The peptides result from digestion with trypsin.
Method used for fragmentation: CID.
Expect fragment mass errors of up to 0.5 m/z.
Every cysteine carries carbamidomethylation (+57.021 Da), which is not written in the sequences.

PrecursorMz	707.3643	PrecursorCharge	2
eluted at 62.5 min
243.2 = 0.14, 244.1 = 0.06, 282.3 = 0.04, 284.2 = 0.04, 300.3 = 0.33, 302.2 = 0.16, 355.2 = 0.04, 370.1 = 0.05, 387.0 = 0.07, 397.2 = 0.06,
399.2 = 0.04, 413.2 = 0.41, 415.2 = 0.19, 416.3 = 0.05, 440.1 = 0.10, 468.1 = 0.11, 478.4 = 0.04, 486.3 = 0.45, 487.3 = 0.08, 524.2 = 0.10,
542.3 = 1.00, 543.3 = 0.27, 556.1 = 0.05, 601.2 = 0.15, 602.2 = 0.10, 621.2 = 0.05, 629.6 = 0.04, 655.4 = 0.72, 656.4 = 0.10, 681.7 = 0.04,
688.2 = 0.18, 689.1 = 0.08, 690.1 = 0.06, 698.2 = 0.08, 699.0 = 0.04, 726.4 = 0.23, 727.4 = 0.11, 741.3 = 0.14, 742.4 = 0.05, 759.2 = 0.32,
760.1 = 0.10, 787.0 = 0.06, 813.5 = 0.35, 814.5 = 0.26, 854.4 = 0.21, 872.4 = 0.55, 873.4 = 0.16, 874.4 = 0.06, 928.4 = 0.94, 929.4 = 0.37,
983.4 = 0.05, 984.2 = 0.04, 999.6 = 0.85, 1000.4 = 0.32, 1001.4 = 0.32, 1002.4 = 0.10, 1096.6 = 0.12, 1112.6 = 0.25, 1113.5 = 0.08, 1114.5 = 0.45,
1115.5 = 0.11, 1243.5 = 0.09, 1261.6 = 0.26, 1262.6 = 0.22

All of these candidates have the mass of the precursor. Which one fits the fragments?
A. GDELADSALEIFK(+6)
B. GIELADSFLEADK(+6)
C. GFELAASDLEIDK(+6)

The answer is A.

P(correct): 0.99
Assigned peaks: 300.3 [y2] | 413.2 [y3] | 542.3 [y4] | 655.4 [y5] | 726.4 [y6] | 813.5 [y7] | 928.4 [y8] | 999.6 [y9] | 1112.6 [y10] | 302.2 [b3] | 415.2 [b4] | 486.3 [b5] | 601.2 [b6] | 688.2 [b7] | 759.2 [b8] | 872.4 [b9] | 1114.5 [b11] | 1261.6 [b12] | 282.3 [y2-H2O] | 284.2 [b3-H2O] | 397.2 [b4-H2O] | 468.1 [b5-H2O] | 741.3 [b8-H2O] | 854.4 [b9-H2O] | 983.4 [b10-H2O] | 1243.5 [b12-H2O] | 698.2 [p-H2O 2+] | 416.3 [b4 M+1] | 487.3 [b5 M+1] | 543.3 [y4 M+1] | 656.4 [y5 M+1] | 689.1 [b7 M+1] | 727.4 [y6 M+1] | 742.4 [b8-H2O M+1] | 760.1 [b8 M+1] | 873.4 [b9 M+1] | 929.4 [y8 M+1] | 1000.4 [y9 M+1] | 1113.5 [y10 M+1] | 1115.5 [b11 M+1] | 1262.6 [b12 M+1]